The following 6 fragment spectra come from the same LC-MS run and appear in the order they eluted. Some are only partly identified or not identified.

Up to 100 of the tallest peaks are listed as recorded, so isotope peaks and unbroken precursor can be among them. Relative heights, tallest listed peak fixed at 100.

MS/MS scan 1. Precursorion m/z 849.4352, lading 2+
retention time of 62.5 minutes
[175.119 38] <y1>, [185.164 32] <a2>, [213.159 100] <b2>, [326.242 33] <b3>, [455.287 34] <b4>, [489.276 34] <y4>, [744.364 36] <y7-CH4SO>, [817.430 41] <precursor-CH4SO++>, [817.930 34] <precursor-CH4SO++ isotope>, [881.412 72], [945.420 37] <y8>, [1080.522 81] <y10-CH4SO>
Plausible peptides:
1) LVLEVAQHM(+15.99)GDNTVR | 90%

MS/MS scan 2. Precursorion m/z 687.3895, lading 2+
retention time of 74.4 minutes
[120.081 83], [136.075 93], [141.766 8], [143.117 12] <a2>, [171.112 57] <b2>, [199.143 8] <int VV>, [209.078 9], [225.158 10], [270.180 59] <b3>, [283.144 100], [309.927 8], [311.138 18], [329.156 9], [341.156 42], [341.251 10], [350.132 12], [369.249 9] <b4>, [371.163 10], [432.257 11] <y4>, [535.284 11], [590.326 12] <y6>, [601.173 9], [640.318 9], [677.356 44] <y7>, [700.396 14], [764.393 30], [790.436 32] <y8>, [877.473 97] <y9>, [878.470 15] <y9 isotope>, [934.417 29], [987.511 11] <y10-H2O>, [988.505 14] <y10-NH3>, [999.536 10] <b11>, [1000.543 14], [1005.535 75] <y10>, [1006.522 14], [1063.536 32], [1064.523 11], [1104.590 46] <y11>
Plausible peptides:
1) VAVVQSLSGTGSLR | 99%

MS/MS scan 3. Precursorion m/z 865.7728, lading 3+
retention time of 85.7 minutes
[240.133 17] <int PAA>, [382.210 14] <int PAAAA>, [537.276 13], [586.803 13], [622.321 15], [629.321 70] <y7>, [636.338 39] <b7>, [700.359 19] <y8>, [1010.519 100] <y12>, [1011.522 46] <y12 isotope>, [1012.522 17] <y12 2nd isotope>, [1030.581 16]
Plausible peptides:
1) ALEGPPAPPAAEAAAEAAPAAAAPAAADGK | 60%
2) other | 40%

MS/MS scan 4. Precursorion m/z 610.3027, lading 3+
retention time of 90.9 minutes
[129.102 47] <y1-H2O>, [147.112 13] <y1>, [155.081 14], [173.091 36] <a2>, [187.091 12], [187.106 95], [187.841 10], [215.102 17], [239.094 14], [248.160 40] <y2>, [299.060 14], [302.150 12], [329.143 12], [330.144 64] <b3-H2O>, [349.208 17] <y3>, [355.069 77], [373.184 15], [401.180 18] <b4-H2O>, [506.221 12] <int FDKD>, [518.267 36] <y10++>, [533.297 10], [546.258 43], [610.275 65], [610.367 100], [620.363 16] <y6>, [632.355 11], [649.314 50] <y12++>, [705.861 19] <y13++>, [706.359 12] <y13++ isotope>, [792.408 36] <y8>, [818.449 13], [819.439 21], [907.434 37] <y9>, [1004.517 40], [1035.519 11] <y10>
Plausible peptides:
1) EAFALFDKDGDGTITTK | 99%

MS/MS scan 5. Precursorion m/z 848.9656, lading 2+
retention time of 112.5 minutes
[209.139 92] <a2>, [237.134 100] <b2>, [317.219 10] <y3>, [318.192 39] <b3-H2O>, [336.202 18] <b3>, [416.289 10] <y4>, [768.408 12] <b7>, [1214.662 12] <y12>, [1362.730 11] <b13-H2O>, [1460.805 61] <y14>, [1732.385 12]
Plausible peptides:
1) HVVFGEVVEGLDVVAK | 90%

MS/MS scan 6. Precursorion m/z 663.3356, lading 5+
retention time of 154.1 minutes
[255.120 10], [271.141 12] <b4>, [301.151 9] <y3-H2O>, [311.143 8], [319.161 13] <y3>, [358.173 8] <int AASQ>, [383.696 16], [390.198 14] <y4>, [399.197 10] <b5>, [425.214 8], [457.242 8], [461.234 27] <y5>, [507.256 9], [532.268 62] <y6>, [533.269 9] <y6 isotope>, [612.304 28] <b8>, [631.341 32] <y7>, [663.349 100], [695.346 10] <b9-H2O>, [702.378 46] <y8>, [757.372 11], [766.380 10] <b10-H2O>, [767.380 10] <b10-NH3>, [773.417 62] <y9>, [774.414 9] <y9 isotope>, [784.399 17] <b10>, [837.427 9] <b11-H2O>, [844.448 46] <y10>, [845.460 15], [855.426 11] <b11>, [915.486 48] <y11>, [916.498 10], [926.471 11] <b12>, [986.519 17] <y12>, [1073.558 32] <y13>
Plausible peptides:
1) AGAAQAAATAAASQVAEAATGAAASAQSAAAAAVAAAGDK | 90%

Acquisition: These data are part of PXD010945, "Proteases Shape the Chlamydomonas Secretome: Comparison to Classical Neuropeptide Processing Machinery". The sample was obtained from Chlamydomonas reinhardtii. Sample conditions: material: soluble secretome of mating gametes; extract: SDS-PAGE gel slice, tryptic digest. The proteins underwent trypsin digestion. Acquired on Orbitrap Fusion.